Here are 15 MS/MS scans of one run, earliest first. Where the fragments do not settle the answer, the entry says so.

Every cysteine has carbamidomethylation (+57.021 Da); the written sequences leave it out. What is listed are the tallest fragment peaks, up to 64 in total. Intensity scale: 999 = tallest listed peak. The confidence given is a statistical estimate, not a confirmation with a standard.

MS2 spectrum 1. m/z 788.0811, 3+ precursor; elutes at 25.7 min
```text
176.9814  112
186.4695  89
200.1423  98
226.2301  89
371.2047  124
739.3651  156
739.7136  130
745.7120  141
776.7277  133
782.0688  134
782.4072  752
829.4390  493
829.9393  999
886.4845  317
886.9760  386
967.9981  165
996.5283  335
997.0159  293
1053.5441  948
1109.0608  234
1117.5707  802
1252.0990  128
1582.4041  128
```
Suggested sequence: KQNGYIPGVRPGQATQ(deam)QYLSR
Est. probability: 30%
Lower-ranked matches: KQNGYIPGVRPGQ(deam)ATQQYLSR (25%); KQNGYIPGVRPGQATQQ(deam)YLSR (25%); another sequence or form (20%)
Marked peaks (top candidate):
  371.2047 b3
  782.0688 parent-H2O 3+
  782.4072 parent-NH3 3+
  829.9393 y15 2+
  886.4845 y16 2+
  967.9981 y17 2+
  996.5283 y18 2+
  1053.5441 y19 2+
  1109.0608 y20-NH3 2+
  1117.5707 y20 2+

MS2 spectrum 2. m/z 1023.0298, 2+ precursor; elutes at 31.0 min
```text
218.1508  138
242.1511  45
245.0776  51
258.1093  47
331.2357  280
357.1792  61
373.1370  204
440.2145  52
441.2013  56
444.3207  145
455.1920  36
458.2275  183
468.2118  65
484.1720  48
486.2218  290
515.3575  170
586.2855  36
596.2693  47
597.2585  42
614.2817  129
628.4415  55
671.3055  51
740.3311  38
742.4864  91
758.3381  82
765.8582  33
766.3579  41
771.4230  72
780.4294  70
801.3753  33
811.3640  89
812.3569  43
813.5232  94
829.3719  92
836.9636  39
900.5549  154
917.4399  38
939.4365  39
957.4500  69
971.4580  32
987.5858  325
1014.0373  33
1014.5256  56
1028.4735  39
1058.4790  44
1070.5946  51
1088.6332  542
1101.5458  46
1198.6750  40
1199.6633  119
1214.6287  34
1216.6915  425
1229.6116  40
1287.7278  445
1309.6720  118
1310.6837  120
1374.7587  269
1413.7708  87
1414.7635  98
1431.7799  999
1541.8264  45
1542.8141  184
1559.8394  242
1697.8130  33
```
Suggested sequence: GAQ(deam)DLQGSAQTSSANLAIIAK
Est. probability: 95%
Lower-ranked matches: none close
Modifications: deamidation on Q3 | Monoisotopic mass: 2044.0437 Da | Intensity explained: 88% | Bonds covered: 17 of 20
Marked peaks:
  218.1508 y2
  242.1511 internal LQ
  245.0776 internal Q(deam)D
  258.1093 b3
  331.2357 y3
  357.1792 internal DLQ
  373.1370 b4
  444.3207 y4
  458.2275 a5
  468.2118 b5-H2O
  486.2218 b5
  515.3575 y5
  586.2855 a6
  596.2693 b6-H2O
  597.2585 b6-NH3
  614.2817 b6
  628.4415 y6
  671.3055 b7
  740.3311 b8-H2O
  742.4864 y7
  758.3381 b8
  771.4230 y16-H2O 2+
  780.4294 y16 2+
  801.3753 a9
  811.3640 b9-H2O
  813.5232 y8
  829.3719 b9
  836.9636 y17 2+
  900.5549 y9
  987.5858 y10
  1014.0373 parent-H2O 2+
  1014.5256 parent-NH3 2+
  1058.4790 b11
  1088.6332 y11
  1198.6750 y12-H2O
  1199.6633 y12-NH3
  1216.6915 y12
  1287.7278 y13
  1374.7587 y14
  1413.7708 y15-H2O
  1414.7635 y15-NH3
  1431.7799 y15
  1541.8264 y16-H2O
  1542.8141 y16-NH3
  1559.8394 y16
  1697.8130 b18-NH3

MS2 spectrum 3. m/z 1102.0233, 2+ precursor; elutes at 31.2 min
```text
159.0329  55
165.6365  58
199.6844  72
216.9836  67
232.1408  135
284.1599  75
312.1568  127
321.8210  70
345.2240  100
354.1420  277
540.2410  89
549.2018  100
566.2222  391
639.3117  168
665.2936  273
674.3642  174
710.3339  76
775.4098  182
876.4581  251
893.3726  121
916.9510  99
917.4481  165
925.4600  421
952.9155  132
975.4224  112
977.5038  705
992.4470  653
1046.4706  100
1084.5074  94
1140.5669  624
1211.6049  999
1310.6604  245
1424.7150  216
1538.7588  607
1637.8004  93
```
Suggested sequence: AD(-h2o)ANPDVNNVAYTTTSNQLGR
Est. probability: 85%
Lower-ranked matches: another sequence or form (15%)
Modifications: dehydration on D2 | Monoisotopic mass: 2202.0301 Da | Intensity explained: 89% | Bonds covered: 13 of 20
Marked peaks:
  232.1408 y2
  312.1568 internal PDV
  345.2240 y3
  354.1420 b4
  540.2410 internal PDVNN
  549.2018 b6-NH3
  566.2222 b6
  639.3117 internal PDVNNV
  665.2936 b7
  674.3642 y6
  775.4098 y7
  876.4581 y8
  893.3726 b9
  916.9510 y17-NH3 2+
  917.4481 y17-NH3 2+ 13C
  925.4600 y17 2+
  975.4224 b10-NH3
  977.5038 y9
  992.4470 b10
  1140.5669 y10
  1211.6049 y11
  1310.6604 y12
  1424.7150 y13
  1538.7588 y14

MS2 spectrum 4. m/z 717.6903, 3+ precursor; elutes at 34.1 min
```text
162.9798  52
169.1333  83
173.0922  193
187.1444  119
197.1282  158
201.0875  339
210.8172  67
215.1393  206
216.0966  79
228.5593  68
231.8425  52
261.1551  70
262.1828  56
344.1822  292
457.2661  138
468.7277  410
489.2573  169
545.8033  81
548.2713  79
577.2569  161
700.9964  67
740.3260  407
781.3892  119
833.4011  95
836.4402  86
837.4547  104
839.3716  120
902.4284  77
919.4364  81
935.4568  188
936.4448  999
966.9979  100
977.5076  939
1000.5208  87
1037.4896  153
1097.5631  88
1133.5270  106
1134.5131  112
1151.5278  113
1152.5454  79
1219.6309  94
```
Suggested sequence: AELNTSLSLANTPVYSNN(deam)NK
Est. probability: 45%
Lower-ranked matches: AELNTSLSLANTPVYSN(deam)NNK (40%); another sequence or form (15%)
Marked peaks (top candidate):
  169.1333 internal PV-CO
  173.0922 a2
  197.1282 internal PV
  201.0875 b2
  216.0966 internal NT
  261.1551 y2
  468.7277 y8 2+
  577.2569 y5
  740.3260 y6
  919.4364 y17 2+
  936.4448 y8
  966.9979 y18-H2O 2+
  1000.5208 b10
  1037.4896 y9
  1097.5631 b11-NH3
  1133.5270 y10-H2O
  1134.5131 y10-NH3
  1151.5278 y10

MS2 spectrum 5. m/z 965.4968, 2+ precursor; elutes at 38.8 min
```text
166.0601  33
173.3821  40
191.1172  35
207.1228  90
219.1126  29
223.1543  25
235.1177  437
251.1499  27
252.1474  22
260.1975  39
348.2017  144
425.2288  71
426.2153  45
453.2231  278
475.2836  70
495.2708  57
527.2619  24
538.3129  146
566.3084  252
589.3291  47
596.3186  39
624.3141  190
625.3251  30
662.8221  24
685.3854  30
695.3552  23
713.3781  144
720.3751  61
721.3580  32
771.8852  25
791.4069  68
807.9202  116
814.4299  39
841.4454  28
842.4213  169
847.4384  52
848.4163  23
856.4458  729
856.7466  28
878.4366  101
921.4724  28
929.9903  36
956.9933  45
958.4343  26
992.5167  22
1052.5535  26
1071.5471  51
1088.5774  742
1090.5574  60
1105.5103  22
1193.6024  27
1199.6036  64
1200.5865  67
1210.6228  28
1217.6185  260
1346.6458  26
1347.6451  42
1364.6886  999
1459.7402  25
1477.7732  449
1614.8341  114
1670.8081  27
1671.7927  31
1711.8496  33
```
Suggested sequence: AFPHIFQ(deam)PLSAMNSQIK
Est. probability: 99%
Lower-ranked matches: none close
Modifications: deamidation on Q7 | Monoisotopic mass: 1928.9819 Da | Intensity explained: 91% | Bonds covered: 13 of 16
Marked peaks:
  191.1172 a2
  207.1228 internal PH-CO
  219.1126 b2
  223.1543 internal HI-CO
  235.1177 internal PH
  251.1499 internal HI
  260.1975 y2
  348.2017 internal PHI
  425.2288 a4
  453.2231 b4
  475.2836 y4
  495.2708 internal FPHI
  527.2619 internal HIFQ(deam)
  538.3129 a5
  566.3084 b5
  589.3291 y5
  624.3141 internal PHIFQ(deam)
  662.8221 b12-NH3 2+
  685.3854 a6
  713.3781 b6
  720.3751 y6
  791.4069 y7
  807.9202 y14 2+
  814.4299 a7
  842.4213 b7
  847.4384 y15-H2O 2+
  856.4458 y15 2+
  878.4366 y8
  921.4724 b8-H2O
  929.9903 y16 2+
  956.9933 parent-NH3 2+
  1052.5535 b9
  1071.5471 y10-NH3
  1088.5774 y10
  1193.6024 b11-NH3
  1199.6036 y11-H2O
  1200.5865 y11-NH3
  1210.6228 b11
  1217.6185 y11
  1347.6451 y12-NH3
  1364.6886 y12
  1477.7732 y13
  1614.8341 y14
  1670.8081 b15

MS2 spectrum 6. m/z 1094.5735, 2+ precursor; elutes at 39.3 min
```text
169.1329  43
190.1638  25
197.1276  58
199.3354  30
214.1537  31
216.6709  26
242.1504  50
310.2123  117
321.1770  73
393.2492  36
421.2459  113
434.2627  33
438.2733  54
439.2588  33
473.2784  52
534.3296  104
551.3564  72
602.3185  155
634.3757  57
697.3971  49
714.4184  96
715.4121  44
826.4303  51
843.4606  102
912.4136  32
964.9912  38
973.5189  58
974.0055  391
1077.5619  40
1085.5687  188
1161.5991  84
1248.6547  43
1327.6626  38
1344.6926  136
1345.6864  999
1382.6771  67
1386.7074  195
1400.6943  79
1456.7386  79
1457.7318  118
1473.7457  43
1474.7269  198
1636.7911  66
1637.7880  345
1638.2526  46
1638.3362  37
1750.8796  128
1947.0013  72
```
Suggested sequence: QLPVIYQ(deam)PSPDN(deam)SISLISSK
Est. probability: 98%
Lower-ranked matches: none close
Modifications: deamidation on Q7 and deamidation on N12 | Monoisotopic mass: 2187.1311 Da | Intensity explained: 75% | Bonds covered: 9 of 19
Marked peaks:
  169.1329 internal PV-CO
  197.1276 internal PV
  214.1537 a2
  242.1504 b2
  310.2123 internal LPV
  321.1770 y3
  421.2459 b4-NH3
  434.2627 y4
  438.2733 b4
  473.2784 internal PVIY
  534.3296 b5-NH3
  551.3564 b5
  602.3185 internal PVIYQ(deam)
  634.3757 y6
  697.3971 b6-NH3
  714.4184 b6
  826.4303 b7-NH3
  843.4606 b7
  964.9912 y18-H2O 2+
  974.0055 y18 2+
  1085.5687 parent-H2O 2+
  1161.5991 y11
  1327.6626 y13-H2O
  1345.6864 y13
  1474.7269 y14
  1637.7880 y15
  1750.8796 y16
  1947.0013 y18

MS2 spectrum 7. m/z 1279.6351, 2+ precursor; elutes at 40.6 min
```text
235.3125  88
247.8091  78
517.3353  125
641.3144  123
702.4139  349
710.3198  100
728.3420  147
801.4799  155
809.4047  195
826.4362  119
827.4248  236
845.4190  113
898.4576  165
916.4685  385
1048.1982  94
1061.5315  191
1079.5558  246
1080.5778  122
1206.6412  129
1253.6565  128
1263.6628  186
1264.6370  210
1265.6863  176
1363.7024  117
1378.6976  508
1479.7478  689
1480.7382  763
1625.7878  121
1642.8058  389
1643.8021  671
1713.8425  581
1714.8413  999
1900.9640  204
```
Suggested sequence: N(deam)LLTSESVAYTN(deam)GQNYVNATGLVK
Est. probability: 75%
Lower-ranked matches: N(deam)LLTSESVAYTNGQN(deam)YVNATGLVK (10%); another sequence or form (15%)
Marked peaks (top candidate):
  517.3353 y5
  641.3144 b6-H2O
  702.4139 y7
  728.3420 b7-H2O
  801.4799 y8
  827.4248 b8-H2O
  845.4190 b8
  898.4576 b9-H2O
  916.4685 b9
  1061.5315 b10-H2O
  1206.6412 y11
  1263.6628 y12
  1378.6976 y13
  1479.7478 y14
  1625.7878 y15-NH3
  1642.8058 y15
  1643.8021 y15 13C
  1713.8425 y16
  1714.8413 y16 13C

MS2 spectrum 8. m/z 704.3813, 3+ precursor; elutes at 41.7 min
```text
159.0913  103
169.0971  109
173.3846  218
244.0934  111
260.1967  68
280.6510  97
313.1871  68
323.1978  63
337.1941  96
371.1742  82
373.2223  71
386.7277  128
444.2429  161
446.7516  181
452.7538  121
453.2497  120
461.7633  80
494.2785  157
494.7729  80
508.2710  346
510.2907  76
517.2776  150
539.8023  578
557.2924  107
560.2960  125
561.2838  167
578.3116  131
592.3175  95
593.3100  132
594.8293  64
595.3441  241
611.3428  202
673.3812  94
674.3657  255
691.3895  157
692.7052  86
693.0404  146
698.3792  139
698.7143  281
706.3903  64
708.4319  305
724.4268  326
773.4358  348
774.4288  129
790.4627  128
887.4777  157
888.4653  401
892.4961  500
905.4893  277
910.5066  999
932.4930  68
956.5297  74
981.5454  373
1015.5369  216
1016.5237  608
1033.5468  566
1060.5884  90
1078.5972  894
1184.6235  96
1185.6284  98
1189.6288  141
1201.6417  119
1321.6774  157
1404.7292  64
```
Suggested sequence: QALQHLVDQPAW(ox)ITSFLK
Est. probability: 35%
Lower-ranked matches: another sequence or form (65%)
Marked peaks:
  159.0913 imm. W
  169.0971 internal PA
  244.0934 internal DQ
  260.1967 y2
  280.6510 b5-H2O 2+
  313.1871 b3
  337.1941 b6-H2O 2+
  371.1742 internal PAW(ox)
  386.7277 b7-H2O 2+
  444.2429 b8-H2O 2+
  446.7516 y7-H2O 2+
  453.2497 b8 2+
  508.2710 b9-H2O 2+
  517.2776 b9 2+
  539.8023 y9 2+
  557.2924 b10-NH3 2+
  560.2960 b5-H2O
  561.2838 b5-NH3
  578.3116 b5
  592.3175 b11-H2O 2+
  594.8293 y10-H2O 2+
  595.3441 y5
  673.3812 b6-H2O
  674.3657 b6-NH3
  691.3895 b6
  698.3792 parent-H2O 3+
  698.7143 parent-NH3 3+
  708.4319 y6
  773.4358 b7-NH3
  790.4627 b7
  887.4777 b8-H2O
  888.4653 b8-NH3
  892.4961 y7-H2O
  905.4893 b8
  910.5066 y7
  956.5297 y16 2+
  981.5454 y8
  1015.5369 b9-H2O
  1016.5237 b9-NH3
  1033.5468 b9
  1060.5884 y9-H2O
  1078.5972 y9
  1184.6235 b11-NH3
  1185.6284 b11-NH3 13C
  1189.6288 y10-NH3
  1201.6417 b11
  1321.6774 y11

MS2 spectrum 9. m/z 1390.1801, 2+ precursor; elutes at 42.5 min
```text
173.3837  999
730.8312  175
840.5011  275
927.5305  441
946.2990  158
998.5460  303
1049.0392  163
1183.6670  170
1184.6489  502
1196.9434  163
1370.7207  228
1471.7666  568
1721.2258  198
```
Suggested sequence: SSSTSPSGSATSGTITWWASPIAQ(deam)VGVR
Est. probability: 55%
Lower-ranked matches: another sequence or form (45%)
Marked peaks:
  840.5011 y8
  927.5305 y9
  998.5460 y10
  1184.6489 y11
  1370.7207 y12
  1471.7666 y13

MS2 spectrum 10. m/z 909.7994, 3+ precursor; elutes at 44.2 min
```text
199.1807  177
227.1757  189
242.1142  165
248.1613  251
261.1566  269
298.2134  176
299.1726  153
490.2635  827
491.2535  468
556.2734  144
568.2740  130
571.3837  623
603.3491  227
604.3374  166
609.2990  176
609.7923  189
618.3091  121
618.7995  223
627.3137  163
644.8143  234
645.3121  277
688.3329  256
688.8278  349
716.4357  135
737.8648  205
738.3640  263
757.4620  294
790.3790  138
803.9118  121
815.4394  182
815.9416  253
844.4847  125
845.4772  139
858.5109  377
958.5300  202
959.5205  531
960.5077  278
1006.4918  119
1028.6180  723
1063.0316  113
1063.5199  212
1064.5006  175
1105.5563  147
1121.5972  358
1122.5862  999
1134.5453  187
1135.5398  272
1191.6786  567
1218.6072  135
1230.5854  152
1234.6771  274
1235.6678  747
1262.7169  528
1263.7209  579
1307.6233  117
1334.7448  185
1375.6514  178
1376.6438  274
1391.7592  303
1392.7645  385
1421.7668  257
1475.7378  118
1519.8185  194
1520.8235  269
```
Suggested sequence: LIAYNDQSSAATASVLYNQ(deam)LITQNK
Est. probability: 90%
Lower-ranked matches: LIAYNDQSSAATASVLYN(deam)QLITQNK (10%)
Modifications: deamidation on Q19 | Monoisotopic mass: 2726.3763 Da | Intensity explained: 33% | Bonds covered: 14 of 24
Marked peaks (top candidate):
  199.1807 a2
  227.1757 b2
  261.1566 y2
  298.2134 b3
  490.2635 y4
  603.3491 y5
  716.4357 y6
  845.4772 y7
  959.5205 y8
  1063.5199 b10
  1105.5563 y9-NH3
  1122.5862 y9
  1134.5453 b11
  1235.6678 y10
  1334.7448 y11
  1375.6514 b14-H2O
  1376.6438 b14-NH3
  1421.7668 y12

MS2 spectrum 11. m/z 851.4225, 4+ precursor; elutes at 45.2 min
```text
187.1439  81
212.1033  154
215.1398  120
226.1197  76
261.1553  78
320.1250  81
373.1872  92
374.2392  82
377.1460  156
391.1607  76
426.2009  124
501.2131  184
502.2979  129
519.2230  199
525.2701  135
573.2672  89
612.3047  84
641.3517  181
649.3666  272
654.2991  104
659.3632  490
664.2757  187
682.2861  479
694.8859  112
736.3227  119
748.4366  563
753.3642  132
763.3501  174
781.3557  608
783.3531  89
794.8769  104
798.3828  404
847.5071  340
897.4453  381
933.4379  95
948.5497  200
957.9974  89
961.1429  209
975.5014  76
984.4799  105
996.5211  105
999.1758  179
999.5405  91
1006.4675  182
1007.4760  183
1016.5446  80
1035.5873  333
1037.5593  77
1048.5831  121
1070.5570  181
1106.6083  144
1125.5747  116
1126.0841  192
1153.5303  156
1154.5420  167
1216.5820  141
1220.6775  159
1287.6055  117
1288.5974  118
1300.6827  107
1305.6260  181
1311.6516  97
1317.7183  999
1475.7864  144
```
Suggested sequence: SAW(diox)AAYVPGAFPDNVVSYSAPNASTVVFQLNK
Est. probability: 85%
Lower-ranked matches: another sequence or form (15%)
Modifications: dioxidation on W3 | Monoisotopic mass: 3401.6568 Da | Intensity explained: 66% | Bonds covered: 19 of 31
Marked peaks:
  212.1033 internal PN
  226.1197 internal PGA
  261.1553 y2
  373.1872 internal PGAF
  374.2392 y3
  377.1460 b3
  426.2009 internal PDNV
  501.2131 b5-H2O
  502.2979 y4
  519.2230 b5
  525.2701 internal PDNVV
  649.3666 y5
  659.3632 y12 2+
  664.2757 b6-H2O
  682.2861 b6
  694.8859 y13 2+
  748.4366 y6
  763.3501 b7-H2O
  781.3557 b7
  847.5071 y7
  948.5497 y8
  1006.4675 b10
  1007.4760 b10 13C
  1035.5873 y9
  1106.6083 y10
  1125.5747 y21 2+
  1126.0841 y21 2+ 13C
  1153.5303 b11
  1154.5420 b11 13C
  1220.6775 y11
  1300.6827 y12-NH3
  1311.6516 y25 2+
  1317.7183 y12
  1475.7864 y14

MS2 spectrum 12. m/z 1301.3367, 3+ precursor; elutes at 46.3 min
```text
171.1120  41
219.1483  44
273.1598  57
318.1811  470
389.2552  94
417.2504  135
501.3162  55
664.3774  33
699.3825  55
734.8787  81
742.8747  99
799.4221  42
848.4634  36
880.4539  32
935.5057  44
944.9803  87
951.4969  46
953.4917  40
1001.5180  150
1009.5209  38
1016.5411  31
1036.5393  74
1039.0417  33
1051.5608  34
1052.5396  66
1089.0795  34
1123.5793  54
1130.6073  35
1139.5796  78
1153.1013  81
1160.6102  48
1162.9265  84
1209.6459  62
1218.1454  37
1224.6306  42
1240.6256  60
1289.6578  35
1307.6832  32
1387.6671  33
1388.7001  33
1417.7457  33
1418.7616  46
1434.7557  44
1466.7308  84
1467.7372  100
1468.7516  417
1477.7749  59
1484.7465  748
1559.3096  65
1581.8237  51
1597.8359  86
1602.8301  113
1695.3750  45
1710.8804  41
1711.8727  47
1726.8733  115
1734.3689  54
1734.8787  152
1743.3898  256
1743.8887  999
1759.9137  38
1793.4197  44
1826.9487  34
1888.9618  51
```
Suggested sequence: AVFVPNASYSGPVKPSLSQFVELP(ox)FTSTSAEFNVLR
Est. probability: 35%
Lower-ranked matches: another sequence or form (65%)
Marked peaks:
  171.1120 b2
  318.1811 b3
  389.2552 a4
  417.2504 b4
  501.3162 y4
  699.3825 b7
  742.8747 y13 2+
  799.4221 y14 2+
  848.4634 y7
  935.5057 y8
  1036.5393 y9
  1039.0417 b20 2+
  1123.5793 y10
  1153.1013 b22 2+
  1209.6459 b23 2+
  1224.6306 y11
  1289.6578 b13
  1417.7457 b14
  1466.7308 y13-H2O
  1467.7372 y13-NH3
  1468.7516 y27-NH3 2+
  1484.7465 y13
  1597.8359 y14
  1726.8733 y15
  1734.3689 y32-H2O 2+
  1734.8787 y32-NH3 2+
  1743.3898 y32 2+
  1743.8887 y32 2+ 13C

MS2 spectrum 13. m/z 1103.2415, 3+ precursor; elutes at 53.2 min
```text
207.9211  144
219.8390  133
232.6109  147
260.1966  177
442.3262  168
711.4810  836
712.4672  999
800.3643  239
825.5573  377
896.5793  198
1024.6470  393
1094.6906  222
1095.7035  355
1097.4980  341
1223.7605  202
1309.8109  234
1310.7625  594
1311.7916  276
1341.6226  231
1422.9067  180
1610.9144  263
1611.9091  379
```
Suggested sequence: AM(ox)TTFSSQQVLMQAGVGMLSQAQALPQ(deam)LILK
Est. probability: 80%
Lower-ranked matches: another sequence or form (20%)
Marked peaks:
  260.1966 y2
  712.4672 y6
  825.5573 y7
  896.5793 y8
  1024.6470 y9
  1097.4980 b10
  1310.7625 y12
  1341.6226 b12
  1611.9091 y15

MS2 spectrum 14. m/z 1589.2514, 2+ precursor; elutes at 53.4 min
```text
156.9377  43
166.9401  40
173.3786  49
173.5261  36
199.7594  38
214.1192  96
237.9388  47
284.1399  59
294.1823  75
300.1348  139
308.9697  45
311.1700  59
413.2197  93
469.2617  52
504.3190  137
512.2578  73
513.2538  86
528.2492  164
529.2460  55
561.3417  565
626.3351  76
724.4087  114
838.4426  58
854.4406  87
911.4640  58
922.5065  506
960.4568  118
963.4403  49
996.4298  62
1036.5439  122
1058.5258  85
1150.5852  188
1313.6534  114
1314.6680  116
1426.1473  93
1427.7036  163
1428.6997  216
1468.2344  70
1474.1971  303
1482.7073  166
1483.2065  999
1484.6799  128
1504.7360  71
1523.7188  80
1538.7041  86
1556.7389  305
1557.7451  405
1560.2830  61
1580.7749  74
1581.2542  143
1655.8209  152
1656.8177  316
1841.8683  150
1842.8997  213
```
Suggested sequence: VNPW(ox)IDLGFDYWVENYNNPTYGPLFK
Est. probability: 70%
Lower-ranked matches: another sequence or form (30%)
Marked peaks:
  214.1192 b2
  294.1823 y2
  300.1348 internal PW(ox)
  311.1700 b3
  413.2197 internal PW(ox)I
  504.3190 y4
  513.2538 b4
  528.2492 internal PW(ox)ID
  561.3417 y5
  626.3351 b5
  724.4087 y6
  854.4406 b7
  911.4640 b8
  922.5065 y8
  1036.5439 y9
  1058.5258 b9
  1150.5852 y10
  1313.6534 y11
  1314.6680 y11 13C
  1427.7036 y12
  1428.6997 y12 13C
  1474.1971 y24-NH3 2+
  1482.7073 y24 2+
  1538.7041 y13-H2O
  1556.7389 y13
  1557.7451 y13 13C
  1655.8209 y14
  1841.8683 y15

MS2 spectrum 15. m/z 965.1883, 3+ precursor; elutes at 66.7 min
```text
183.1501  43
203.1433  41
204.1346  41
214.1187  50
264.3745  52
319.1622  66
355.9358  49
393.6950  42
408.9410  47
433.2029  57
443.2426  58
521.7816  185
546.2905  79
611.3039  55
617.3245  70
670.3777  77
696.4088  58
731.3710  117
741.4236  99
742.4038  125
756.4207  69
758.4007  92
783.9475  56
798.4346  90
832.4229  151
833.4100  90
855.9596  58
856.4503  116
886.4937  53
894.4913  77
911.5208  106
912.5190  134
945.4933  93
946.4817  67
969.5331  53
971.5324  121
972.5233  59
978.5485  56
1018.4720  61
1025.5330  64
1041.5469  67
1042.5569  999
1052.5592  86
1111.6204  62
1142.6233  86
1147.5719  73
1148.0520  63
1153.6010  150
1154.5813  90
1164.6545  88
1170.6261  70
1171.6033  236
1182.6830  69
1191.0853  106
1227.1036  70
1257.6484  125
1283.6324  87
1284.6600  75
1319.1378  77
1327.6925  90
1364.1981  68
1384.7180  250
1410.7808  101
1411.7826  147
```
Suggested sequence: LGQ(deam)SQLLGLGTILDVGGVQ(deam)PLTNALNDGK
Est. probability: 55%
Lower-ranked matches: LGQSQ(deam)LLGLGTILDVGGVQ(deam)PLTNALNDGK (35%)
Marked peaks (top candidate):
  204.1346 y2
  214.1187 internal VGG
  319.1622 y3
  433.2029 y4
  521.7816 y10 2+
  546.2905 y5
  611.3039 b6-NH3
  617.3245 y6
  731.3710 y7
  741.4236 b7
  742.4038 y15 2+
  798.4346 b8
  832.4229 y8
  856.4503 y17 2+
  894.4913 b9-NH3
  911.5208 b9
  945.4933 y9
  1025.5330 y10-NH3
  1042.5569 y10
  1052.5592 b11-NH3
  1153.6010 y11-H2O
  1154.5813 y11-NH3
  1164.6545 b12-H2O
  1171.6033 y11
  1182.6830 b12
  1327.6925 y13
  1384.7180 y14
  1410.7808 b14
  1411.7826 b14 13C

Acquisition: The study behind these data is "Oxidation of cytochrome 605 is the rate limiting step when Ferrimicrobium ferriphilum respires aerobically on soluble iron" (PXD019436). The analysed material came from Ferrimicrobium acidiphilum DSM 19497. Digested with trypsin. MS2 spectra: HCD, acquired on Orbitrap Fusion.